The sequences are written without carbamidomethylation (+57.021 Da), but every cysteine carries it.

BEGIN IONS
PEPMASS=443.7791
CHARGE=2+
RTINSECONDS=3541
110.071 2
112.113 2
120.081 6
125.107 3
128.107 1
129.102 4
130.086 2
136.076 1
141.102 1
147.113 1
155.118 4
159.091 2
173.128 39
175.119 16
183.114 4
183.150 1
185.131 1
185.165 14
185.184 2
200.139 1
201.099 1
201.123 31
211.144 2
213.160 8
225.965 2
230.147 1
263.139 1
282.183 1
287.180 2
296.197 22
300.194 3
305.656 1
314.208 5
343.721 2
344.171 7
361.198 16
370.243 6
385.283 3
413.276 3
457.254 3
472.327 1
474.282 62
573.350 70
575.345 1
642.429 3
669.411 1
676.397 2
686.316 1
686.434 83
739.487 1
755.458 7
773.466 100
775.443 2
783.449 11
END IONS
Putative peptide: LSLVLWR
Estimated confidence: secure, 99%
Modifications: none | Molecular formula: C43H71N11O9 | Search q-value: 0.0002 | Source protein: Vacuole membrane protein 1 (vmp1, A0A2U9B6C0) | Location: 43-49 | Taxon: Scophthalmus maximus | Observed mass: 885.544 Da
Labelled peaks: 773.466: y6+, 686.434: y5+, 573.350: y4+, 474.282: y3+, 173.128: a2+, 201.123: b2+, 296.197: b3-H2O+, 175.119: y1+, 361.198: y2+, 185.165: int LV-CO, 213.160: int LV, 755.458: y6-H2O+, 344.171: y2-NH3+, 314.208: b3+, 183.114: b2-H2O+, 457.254: y3-NH3+, 385.283: a4+, 413.276: b4+, 300.194: int SLV, 159.091: W immonium, 343.721: y5++, 287.180: y4++, 282.183: int SLV-H2O, 669.411: y5-NH3+

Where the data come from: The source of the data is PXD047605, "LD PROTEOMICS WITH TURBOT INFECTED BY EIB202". Biological source: Scophthalmus maximus. Sample details: material: liver lipid droplets; time: 48 hours post-injection; treatment: PBS injection (control). Digestion protease: trypsin. Spectra were recorded on Q Exactive HF using HCD fragmentation.